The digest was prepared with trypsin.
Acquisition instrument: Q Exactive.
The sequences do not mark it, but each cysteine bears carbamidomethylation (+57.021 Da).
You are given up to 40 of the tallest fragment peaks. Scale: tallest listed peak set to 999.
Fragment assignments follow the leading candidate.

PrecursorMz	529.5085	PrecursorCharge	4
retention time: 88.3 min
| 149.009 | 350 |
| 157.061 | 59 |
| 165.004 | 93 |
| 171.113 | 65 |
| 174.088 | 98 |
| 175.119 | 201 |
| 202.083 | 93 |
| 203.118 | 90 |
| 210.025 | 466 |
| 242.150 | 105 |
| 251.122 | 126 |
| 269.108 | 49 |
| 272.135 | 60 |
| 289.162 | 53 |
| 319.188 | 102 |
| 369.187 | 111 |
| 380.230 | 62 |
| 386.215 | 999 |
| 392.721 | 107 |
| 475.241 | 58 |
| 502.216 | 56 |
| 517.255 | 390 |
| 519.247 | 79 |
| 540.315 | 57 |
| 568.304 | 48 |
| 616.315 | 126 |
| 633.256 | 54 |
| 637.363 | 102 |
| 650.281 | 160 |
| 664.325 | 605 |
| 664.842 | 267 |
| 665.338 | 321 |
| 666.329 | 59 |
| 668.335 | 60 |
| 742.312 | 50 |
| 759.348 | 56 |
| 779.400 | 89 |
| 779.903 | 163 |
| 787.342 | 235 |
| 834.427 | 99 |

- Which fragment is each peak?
  y1 175.119 | y2 289.162 | y3 386.215 | y4 517.255 | y5 664.325 | y7 834.427 | y11^2 616.315 | y12^2 664.842 | b5 519.247 | b6 650.281 | b7 787.342 | y2-17 272.135 | y3-17 369.187 | b5-17 502.216 | b5-18^2 251.122 | b6-17 633.256 | a7 759.348 | internal GI 171.113 | internal MH 269.108 | internal PPGK 380.230 | y12^2 iso1 665.338

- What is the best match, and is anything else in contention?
  KGMMAMHPPGKDGIFMPNR
How sure: secure, 99%
Alternatives: none found